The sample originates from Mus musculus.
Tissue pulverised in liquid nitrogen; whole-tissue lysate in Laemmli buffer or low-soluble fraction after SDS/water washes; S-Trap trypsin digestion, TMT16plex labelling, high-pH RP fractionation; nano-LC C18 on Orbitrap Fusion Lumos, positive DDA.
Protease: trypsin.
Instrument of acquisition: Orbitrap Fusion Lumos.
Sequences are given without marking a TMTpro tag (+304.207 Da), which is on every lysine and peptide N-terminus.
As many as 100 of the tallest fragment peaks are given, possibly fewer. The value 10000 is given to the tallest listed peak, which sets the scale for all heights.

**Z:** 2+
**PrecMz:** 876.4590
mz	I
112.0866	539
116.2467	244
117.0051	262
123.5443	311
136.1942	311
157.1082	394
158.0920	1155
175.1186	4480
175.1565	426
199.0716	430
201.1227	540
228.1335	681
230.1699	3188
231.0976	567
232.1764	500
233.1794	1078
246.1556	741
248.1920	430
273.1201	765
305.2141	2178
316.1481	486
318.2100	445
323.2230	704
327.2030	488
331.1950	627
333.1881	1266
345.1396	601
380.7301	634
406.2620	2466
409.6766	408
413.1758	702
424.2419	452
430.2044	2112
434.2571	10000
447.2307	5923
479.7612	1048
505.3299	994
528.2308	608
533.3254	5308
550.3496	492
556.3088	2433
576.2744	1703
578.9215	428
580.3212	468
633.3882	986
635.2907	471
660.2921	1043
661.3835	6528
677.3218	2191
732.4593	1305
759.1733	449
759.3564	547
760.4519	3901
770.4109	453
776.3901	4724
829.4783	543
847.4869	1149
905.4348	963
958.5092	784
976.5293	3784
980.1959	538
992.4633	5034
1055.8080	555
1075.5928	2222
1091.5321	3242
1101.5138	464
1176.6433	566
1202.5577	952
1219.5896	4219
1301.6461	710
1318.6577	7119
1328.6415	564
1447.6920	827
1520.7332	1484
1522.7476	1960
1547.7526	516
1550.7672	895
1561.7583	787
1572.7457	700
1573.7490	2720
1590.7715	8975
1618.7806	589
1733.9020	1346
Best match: EVQVSEVTENSAR - 99%
PTMs: only the fixed ones
Mass error: +0.7 ppm
Explained intensity: 70%
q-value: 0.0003
Organism: Mus musculus
Order taken from the database: none
Fragment matches: immonium R-NH3 at 112.09 | y1-H2O at 157.11 | y1-NH3 at 158.09 | y1 at 175.12 | int VT at 201.12 | int VQ at 228.13 | int TE at 231.10 | y2 at 246.16 | int NSA at 273.12 | cleaved tag at 305.21 | int VSE at 316.15 | int VQV at 327.20 | y3 at 333.19 | int TEN at 345.14 | a1 at 406.26 | y4-NH3 at 430.20 | b1 at 434.26 | y4 at 447.23 | a2 at 505.33 | b2 at 533.33 | y5 at 576.27 | a3 at 633.39 | y6-NH3 at 660.29 | b3 at 661.38 | y6 at 677.32 | a4 at 732.46 | y7-NH3 at 759.36 | b4 at 760.45 | y7 at 776.39 | b5-H2O at 829.48 | b5 at 847.49 | y8 at 905.43 | b6-H2O at 958.51 | b6 at 976.53 | y9 at 992.46 | b7 at 1075.59 | y10 at 1091.53 | b8 at 1176.64 | y11-NH3 at 1202.56 | y11 at 1219.59 | y12 at 1318.66